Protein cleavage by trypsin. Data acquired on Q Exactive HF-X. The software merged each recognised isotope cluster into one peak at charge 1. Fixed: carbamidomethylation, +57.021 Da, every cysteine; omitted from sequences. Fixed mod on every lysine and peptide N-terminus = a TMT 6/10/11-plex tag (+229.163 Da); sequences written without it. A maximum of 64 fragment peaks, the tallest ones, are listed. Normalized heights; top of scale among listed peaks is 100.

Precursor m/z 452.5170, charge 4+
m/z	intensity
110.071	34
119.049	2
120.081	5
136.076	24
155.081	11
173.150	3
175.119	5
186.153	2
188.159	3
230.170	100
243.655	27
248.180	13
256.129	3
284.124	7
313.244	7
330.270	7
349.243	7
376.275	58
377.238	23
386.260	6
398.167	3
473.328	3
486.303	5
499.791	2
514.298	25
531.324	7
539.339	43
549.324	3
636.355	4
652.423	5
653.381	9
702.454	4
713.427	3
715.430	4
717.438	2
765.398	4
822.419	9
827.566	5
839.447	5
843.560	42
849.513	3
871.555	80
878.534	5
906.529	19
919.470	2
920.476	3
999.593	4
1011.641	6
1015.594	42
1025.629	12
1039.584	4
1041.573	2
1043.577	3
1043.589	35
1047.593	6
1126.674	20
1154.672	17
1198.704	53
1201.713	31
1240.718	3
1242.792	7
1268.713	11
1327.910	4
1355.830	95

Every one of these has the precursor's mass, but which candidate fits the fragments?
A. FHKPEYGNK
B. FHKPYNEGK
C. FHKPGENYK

C, sequence FHKPGENYK. How many b and y ions match? 6 for A, 5 for B and 10 for C.

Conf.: secure
Identified fragments: 110.071: immonium H, 120.081: immonium F, 136.076: immonium Y, 155.081: int PG, 230.170: intact tag, 284.124: int PGE, 349.243: a1, 376.275: y1, 377.238: b1, 398.167: int PGEN, 486.303: a2, 514.298: b2, 539.339: y2, 636.355: y3-NH3, 653.381: y3, 765.398: y4-NH3, 822.419: y5-NH3, 839.447: y5, 843.560: a3, 871.555: b3, 919.470: y6-NH3, 920.476: y6-NH3 M+1, 1025.629: b5, 1126.674: a6, 1154.672: b6, 1240.718: a7, 1268.713: b7